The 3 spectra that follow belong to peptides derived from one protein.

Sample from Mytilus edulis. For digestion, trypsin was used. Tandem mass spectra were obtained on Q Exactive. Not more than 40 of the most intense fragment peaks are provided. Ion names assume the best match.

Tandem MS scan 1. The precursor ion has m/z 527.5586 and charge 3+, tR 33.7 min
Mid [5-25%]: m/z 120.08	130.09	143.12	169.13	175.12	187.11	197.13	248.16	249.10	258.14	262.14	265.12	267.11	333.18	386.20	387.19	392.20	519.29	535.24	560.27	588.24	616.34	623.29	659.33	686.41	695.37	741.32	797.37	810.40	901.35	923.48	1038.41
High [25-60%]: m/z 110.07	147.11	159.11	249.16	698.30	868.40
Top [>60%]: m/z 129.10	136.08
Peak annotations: 129.10 (y1-18), 136.08 (Y immonium), 249.16 (a2), 147.11 (y1), 110.07 (H immonium), 130.09 (y1-17), 120.08 (F immonium), 901.35 (y7), 1038.41 (y8), 392.20 (y3), 741.32 (y6), 588.24 (y9(2+))
Likeliest peptide: YIEHHC[Carbamidomethyl]SFDNMK
Chance of being right: 0.99

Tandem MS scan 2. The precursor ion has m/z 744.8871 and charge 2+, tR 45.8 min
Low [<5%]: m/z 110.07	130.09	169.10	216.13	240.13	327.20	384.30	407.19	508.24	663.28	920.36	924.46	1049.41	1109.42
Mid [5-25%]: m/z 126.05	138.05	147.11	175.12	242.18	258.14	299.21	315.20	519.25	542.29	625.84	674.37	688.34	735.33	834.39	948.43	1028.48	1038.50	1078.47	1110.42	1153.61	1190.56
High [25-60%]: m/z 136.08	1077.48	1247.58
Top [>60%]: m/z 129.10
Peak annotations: 1247.58 (y11), 1077.48 (y9), 735.33 (y6), 948.43 (y8), 519.25 (y4), 688.34 (y12(2+)), 242.18 (b2), 834.39 (y7), 175.12 (y1), 1190.56 (y10), 299.21 (b3)
Likeliest peptide: LKGIENVTDENTR
Chance of being right: 0.99

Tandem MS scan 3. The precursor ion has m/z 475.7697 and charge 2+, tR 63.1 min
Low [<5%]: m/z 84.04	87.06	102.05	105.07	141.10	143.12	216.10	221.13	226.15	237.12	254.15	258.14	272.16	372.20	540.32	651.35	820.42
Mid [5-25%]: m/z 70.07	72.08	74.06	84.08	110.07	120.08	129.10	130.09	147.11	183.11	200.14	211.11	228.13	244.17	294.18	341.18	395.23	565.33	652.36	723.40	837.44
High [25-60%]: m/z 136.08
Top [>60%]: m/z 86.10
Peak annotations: 86.10 (L/I immonium), 120.08 (F immonium), 129.10 (y1-18), 723.40 (y7), 84.08 (K-17 immonium), 652.36 (y6), 228.13 (b2), 147.11 (y1), 294.18 (y2), 395.23 (y3), 565.33 (y5), 211.11 (b2-17), 837.44 (y8), 130.09 (y1-17), 74.06 (T immonium), 200.14 (a2), 820.42 (y8-17), 254.15 (int(GLT-18)), 272.16 (int(GLT)), 216.10 (int(ASG)), 87.06 (N immonium), 258.14 (int(SGL))
Likeliest peptide: LNASGLTFK
Chance of being right: 0.99

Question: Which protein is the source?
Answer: Sulfotransferase domain-containing protein (MEDL_15578, A0A8S3R715).

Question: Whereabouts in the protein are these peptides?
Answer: LKGIENVTDENTR (113-125), YIEHHCSFDNMK (325-336), LNASGLTFK (390-398).

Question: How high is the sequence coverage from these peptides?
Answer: The peptides cover 34 of the 420 residues, i.e. 8%.